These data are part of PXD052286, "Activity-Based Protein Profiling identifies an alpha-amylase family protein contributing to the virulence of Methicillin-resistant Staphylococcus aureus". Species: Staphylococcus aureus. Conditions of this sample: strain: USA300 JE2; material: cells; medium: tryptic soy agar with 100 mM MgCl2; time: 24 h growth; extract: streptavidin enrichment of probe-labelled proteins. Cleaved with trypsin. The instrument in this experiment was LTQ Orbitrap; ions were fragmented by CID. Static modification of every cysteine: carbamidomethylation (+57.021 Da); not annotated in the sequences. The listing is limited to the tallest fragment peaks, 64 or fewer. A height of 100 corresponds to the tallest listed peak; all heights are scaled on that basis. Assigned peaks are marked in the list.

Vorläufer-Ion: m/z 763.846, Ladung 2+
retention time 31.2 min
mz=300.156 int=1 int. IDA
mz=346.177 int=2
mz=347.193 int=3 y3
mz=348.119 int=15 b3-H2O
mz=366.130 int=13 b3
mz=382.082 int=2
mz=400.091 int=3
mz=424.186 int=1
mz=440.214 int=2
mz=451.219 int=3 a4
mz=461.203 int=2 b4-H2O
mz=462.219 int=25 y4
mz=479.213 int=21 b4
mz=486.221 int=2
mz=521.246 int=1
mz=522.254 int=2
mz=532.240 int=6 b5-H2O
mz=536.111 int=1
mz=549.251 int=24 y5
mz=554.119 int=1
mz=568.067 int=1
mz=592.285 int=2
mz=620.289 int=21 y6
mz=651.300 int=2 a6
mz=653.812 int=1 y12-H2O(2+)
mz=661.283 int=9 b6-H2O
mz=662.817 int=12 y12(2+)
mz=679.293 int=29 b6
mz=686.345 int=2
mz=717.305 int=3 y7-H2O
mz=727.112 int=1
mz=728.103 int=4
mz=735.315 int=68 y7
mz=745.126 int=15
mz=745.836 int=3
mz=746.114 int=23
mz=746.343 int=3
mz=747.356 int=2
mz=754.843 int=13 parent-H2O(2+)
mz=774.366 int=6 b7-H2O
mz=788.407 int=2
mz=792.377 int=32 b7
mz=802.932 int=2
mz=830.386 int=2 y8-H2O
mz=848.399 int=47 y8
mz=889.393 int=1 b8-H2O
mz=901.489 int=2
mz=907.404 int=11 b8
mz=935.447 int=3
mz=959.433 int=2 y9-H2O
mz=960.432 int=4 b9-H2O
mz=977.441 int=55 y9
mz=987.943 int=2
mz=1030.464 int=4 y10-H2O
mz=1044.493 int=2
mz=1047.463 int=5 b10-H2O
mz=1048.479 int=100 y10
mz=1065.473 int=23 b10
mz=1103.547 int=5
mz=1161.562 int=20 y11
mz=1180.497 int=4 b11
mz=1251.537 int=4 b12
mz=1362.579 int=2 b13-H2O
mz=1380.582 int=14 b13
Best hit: DSYIAEIDASDAEK, probability 0.99
PTMs: none; Monoisotopic mass: 1525.6784 Da; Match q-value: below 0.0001; Measured neutral mass: 1525.677 Da; Order not fixed by the main ion series: D1-S2